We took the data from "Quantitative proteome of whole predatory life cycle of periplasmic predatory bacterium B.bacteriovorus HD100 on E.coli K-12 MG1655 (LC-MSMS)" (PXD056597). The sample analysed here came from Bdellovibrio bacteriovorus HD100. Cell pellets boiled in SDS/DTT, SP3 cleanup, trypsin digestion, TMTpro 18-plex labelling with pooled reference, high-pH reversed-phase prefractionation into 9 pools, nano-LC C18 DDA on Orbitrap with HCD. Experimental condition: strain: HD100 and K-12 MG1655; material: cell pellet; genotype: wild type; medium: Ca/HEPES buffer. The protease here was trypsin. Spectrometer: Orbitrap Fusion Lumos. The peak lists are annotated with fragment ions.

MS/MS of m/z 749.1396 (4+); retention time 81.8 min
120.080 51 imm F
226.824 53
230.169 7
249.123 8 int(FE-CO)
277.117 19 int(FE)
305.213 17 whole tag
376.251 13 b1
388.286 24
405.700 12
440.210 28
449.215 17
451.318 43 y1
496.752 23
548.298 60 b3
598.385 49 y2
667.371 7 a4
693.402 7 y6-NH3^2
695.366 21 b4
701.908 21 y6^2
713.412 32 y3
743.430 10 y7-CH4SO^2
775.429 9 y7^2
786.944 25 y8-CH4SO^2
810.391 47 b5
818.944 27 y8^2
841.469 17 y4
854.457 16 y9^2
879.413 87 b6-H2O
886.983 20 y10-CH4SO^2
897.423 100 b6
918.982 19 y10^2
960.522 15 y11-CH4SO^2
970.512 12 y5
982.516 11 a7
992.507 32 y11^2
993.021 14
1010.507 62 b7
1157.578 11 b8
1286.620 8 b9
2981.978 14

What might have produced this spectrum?
(+304.21)-AGDFDSLFEASM(+15.99)K(+304.21)EQDFK(+304.21) (confidence 0.99)